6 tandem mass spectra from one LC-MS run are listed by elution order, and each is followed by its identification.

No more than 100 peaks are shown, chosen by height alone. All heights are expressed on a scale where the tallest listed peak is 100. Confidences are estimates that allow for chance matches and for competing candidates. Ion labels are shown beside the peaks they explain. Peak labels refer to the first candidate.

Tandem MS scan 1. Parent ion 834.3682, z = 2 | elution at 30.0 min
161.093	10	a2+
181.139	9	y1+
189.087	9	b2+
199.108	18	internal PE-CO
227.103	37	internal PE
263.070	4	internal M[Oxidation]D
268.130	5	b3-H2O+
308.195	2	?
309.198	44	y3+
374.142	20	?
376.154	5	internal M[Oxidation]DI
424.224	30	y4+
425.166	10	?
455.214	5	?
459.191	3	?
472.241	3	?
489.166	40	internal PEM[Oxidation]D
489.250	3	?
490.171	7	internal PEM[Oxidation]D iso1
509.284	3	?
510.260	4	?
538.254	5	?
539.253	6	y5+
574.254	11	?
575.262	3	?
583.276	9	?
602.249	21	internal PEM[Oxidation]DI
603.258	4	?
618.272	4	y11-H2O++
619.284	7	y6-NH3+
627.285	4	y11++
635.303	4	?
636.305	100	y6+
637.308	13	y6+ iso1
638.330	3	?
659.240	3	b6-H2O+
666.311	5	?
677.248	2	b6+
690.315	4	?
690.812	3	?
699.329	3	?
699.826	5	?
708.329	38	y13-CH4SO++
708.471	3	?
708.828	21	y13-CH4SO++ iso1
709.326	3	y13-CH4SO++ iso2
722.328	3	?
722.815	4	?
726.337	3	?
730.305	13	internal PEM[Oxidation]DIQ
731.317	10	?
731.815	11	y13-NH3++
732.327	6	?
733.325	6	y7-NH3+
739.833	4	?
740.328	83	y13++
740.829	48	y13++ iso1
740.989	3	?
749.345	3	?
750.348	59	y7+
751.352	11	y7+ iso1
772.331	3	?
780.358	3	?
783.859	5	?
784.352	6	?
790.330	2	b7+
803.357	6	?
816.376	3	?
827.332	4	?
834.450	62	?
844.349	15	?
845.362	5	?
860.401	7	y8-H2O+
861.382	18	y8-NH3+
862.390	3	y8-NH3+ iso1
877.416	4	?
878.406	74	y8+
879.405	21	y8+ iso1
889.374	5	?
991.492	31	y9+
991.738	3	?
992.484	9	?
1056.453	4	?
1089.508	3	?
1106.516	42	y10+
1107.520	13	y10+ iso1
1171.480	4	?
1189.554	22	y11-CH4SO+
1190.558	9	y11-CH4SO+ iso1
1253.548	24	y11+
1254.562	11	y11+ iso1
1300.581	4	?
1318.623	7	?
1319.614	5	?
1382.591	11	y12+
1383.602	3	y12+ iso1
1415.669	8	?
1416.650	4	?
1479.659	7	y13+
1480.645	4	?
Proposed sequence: TSPEM[Oxidation]DIQNPDDGAR[Label:13C(6)] (confidence 0.99)

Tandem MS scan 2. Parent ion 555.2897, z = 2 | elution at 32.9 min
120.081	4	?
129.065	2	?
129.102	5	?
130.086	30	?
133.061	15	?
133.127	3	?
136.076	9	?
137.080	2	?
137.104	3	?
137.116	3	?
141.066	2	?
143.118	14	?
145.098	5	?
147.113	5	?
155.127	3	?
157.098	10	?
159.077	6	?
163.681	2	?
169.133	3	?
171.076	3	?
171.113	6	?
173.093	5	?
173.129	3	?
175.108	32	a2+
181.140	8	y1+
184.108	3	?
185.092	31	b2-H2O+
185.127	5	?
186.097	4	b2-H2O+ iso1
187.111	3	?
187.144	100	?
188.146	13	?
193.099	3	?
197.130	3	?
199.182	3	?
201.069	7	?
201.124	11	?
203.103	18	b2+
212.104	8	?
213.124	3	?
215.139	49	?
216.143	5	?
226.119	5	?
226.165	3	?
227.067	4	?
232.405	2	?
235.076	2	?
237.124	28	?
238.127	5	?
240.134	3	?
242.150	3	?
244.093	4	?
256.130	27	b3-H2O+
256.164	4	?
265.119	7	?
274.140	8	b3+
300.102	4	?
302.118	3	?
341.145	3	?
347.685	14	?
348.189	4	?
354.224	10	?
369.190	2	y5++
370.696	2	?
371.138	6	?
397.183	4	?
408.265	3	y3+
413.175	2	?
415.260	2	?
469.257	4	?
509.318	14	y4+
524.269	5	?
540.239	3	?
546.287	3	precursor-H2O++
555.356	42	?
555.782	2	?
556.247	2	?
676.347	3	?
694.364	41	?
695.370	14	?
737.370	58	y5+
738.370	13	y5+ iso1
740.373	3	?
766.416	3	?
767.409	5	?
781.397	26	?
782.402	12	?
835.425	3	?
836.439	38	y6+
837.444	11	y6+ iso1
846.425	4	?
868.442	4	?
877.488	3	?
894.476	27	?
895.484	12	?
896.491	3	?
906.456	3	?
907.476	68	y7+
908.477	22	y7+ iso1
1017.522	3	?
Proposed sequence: TTAVC[+125.0477]TQVR[+6.0201] (confidence 0.85)

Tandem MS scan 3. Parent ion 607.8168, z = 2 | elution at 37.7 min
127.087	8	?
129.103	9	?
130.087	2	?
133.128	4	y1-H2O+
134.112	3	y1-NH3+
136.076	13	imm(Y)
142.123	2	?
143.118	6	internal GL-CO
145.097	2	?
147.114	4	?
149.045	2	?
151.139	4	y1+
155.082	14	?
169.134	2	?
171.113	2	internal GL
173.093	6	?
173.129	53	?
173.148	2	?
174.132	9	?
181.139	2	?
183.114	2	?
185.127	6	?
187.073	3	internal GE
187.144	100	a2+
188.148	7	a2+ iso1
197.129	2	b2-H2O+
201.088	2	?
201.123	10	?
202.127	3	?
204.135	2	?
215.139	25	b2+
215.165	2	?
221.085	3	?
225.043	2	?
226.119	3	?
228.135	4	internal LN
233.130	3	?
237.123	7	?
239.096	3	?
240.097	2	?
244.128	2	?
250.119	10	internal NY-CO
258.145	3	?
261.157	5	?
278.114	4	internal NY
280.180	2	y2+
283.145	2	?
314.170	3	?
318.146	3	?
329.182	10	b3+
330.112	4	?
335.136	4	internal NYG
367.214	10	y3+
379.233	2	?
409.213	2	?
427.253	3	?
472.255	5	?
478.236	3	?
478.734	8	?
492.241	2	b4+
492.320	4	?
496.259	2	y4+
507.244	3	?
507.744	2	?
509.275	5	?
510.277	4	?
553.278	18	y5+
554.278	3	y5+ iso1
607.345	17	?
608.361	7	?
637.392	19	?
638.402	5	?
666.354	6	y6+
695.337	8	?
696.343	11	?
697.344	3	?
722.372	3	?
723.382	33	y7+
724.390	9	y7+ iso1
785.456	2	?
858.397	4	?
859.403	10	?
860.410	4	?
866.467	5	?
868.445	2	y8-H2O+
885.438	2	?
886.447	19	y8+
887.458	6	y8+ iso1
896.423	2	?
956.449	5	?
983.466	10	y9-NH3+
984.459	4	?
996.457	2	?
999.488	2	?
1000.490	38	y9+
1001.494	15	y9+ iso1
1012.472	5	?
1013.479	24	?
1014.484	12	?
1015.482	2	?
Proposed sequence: TLNYGLGESEK[Label:2H(4)] (confidence 0.99)

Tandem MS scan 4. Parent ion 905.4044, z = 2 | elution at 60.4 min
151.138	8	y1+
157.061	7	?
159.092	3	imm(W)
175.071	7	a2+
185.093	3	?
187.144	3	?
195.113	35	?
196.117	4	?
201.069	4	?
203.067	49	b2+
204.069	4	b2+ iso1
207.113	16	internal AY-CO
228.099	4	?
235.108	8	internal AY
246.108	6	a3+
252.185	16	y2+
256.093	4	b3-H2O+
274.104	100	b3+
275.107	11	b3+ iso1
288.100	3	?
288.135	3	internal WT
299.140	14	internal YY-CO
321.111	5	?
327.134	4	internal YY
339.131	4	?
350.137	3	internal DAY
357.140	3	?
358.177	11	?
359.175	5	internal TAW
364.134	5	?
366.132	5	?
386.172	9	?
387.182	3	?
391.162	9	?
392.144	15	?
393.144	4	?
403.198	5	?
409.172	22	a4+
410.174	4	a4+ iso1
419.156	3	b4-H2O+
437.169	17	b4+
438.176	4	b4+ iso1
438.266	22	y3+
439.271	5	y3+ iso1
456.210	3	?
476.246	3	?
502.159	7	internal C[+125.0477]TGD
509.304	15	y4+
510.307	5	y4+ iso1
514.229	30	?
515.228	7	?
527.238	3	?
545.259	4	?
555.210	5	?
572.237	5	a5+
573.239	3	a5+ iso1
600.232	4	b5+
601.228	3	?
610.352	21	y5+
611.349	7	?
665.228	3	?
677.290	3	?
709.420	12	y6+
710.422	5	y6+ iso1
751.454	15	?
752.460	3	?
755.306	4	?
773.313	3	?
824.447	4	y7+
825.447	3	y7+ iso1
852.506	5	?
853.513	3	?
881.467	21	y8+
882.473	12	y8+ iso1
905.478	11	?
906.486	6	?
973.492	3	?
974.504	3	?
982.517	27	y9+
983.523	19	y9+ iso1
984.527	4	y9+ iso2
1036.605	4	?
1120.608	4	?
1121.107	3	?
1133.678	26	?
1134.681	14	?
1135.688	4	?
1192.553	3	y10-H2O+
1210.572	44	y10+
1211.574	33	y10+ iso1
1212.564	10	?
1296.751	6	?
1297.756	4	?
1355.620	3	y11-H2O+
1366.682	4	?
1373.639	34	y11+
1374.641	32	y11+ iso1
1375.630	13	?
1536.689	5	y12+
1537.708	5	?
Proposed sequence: SDAYYC[+125.0477]TGDVTAWTK[+4.0251] (confidence 0.90)

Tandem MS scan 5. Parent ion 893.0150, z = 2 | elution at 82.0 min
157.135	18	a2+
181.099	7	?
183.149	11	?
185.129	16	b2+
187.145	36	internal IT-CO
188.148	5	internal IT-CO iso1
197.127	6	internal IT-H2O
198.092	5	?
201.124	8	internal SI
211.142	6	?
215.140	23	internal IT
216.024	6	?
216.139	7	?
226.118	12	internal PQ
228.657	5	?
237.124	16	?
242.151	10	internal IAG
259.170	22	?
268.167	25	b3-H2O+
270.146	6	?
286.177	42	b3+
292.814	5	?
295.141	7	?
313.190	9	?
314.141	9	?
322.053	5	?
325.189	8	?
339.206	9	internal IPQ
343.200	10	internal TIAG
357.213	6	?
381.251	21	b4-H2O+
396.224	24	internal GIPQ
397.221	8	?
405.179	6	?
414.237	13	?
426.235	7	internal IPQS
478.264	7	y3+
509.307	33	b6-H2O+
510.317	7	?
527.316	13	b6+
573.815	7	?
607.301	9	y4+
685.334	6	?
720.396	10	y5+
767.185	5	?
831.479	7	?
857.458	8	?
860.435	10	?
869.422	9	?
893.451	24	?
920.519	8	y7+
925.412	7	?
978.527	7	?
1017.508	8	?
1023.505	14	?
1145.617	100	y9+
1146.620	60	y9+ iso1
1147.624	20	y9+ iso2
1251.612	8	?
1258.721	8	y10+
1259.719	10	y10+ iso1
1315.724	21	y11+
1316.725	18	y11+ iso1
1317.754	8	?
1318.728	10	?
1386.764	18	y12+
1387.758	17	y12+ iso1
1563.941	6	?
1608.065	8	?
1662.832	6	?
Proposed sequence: AITIAGIPQSIIEC[+125.0477]VK[+4.0251] (confidence 0.90)

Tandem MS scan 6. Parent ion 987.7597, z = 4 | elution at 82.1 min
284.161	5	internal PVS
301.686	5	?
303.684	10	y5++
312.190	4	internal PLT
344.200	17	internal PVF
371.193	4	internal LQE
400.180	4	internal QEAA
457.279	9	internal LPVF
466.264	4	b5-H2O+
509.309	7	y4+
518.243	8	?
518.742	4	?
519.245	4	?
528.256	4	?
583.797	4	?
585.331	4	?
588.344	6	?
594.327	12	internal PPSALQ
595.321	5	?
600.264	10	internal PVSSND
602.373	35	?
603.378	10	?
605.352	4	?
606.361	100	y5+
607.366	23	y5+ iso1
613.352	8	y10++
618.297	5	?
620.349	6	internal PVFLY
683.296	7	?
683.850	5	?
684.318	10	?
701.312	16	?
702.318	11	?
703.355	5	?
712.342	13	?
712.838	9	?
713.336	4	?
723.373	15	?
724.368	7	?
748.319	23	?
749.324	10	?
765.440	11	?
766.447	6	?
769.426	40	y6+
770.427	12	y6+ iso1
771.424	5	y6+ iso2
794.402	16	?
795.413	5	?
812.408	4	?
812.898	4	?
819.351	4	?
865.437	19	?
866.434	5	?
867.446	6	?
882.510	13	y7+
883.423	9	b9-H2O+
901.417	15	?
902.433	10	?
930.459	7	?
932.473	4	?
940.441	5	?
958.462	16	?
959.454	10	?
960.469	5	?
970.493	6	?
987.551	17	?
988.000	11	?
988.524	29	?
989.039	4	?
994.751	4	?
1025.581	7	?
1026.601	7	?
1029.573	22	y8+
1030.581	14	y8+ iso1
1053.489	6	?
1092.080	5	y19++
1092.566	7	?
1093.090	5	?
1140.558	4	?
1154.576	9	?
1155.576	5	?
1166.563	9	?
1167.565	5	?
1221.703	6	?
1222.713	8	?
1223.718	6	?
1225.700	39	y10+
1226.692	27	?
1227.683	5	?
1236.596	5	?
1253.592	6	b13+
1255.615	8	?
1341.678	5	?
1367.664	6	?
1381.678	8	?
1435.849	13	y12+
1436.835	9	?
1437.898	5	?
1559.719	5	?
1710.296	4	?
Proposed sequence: TVPVSSNDTPPSALQEAAPLTSSM[Oxidation]DPLPVFLYPPVQR[Label:13C(6)15N(4)] (confidence 0.90)

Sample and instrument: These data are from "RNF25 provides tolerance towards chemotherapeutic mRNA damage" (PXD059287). Taxon: Homo sapiens. Sample details: strain: HAP1; material: cells; dose: 5 µM; time: 4 hours; extract: diGly (ubiquitin remnant) peptide enrichment. Peptides were produced with trypsin as the protease. Instrument and fragmentation method: Q Exactive Plus, HCD.